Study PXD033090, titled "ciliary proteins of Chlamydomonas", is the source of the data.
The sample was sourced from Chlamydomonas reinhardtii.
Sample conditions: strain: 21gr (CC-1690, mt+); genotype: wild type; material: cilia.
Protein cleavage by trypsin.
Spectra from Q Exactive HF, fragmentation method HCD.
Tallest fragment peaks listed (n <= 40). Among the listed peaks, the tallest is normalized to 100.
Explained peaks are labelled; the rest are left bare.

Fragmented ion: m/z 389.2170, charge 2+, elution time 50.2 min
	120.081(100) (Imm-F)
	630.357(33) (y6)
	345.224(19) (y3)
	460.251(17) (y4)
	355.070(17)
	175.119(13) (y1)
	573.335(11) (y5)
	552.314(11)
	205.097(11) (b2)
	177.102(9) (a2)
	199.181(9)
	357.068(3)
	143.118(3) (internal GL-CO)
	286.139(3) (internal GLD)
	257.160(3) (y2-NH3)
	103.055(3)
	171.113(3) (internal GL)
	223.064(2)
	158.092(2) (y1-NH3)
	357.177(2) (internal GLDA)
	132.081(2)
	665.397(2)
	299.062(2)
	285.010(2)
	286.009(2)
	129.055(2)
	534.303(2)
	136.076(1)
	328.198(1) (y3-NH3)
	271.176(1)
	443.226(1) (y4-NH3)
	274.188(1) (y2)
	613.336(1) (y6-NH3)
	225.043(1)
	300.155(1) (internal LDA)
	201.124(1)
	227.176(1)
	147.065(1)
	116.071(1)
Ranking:
1. FGLDAVR, 0.99
Modified residues: none
Calculated monoisotopic mass: 776.4181 Da
Precursor error: +1.7 ppm
Share of listed intensity explained: 78%
Cleavages seen: 6 of 6
From protein: Nucleoside diphosphate kinase (CHLRE_12g558700v5, A8JGW5)
Residues the ladder does not order: none